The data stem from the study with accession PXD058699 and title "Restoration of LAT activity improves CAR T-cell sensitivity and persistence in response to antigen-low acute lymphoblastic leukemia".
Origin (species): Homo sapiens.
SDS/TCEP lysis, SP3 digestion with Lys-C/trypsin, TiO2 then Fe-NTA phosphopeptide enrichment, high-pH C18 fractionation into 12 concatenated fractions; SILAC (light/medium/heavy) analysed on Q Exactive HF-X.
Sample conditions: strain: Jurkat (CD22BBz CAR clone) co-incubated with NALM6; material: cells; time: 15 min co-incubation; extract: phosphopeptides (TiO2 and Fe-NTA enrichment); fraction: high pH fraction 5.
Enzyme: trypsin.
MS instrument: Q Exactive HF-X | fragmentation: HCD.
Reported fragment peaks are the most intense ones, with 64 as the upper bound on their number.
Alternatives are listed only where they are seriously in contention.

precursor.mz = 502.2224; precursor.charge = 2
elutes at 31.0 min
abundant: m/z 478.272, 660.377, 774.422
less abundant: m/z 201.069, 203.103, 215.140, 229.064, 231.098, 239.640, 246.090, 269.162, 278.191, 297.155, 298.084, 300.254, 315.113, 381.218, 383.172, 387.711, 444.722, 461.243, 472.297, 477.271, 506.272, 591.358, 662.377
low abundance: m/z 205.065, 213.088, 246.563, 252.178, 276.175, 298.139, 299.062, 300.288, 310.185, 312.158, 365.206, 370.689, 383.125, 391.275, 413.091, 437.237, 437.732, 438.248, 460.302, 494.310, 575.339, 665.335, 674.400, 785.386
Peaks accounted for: 310.185 is y_2, 381.218 is y_3, 478.272 is y_4, 239.640 is y_4++, 591.358 is y_5, 246.090 is b_2, 413.091 is b_3, 461.243 is y_4-NH3, 660.377 is y_6-H3PO4, 774.422 is y_7-H3PO4, 387.711 is y_7-H3PO4++, 229.064 is b_2-NH3, 315.113 is b_3-H3PO4, 298.139 is internal PAE
Leading candidate: MNS[+79.9663]LPAER[+6.0201] (0.99)
Modifications: phosphorylation on S3 and a heavy SILAC label on R8 | Molecular formula: C31[13C]6H65N12O16PS | Theoretical neutral mass: 1002.4301 Da | Precursor error: +0.1 ppm | Order not fixed by the main ion series: M1-N2, E7-R8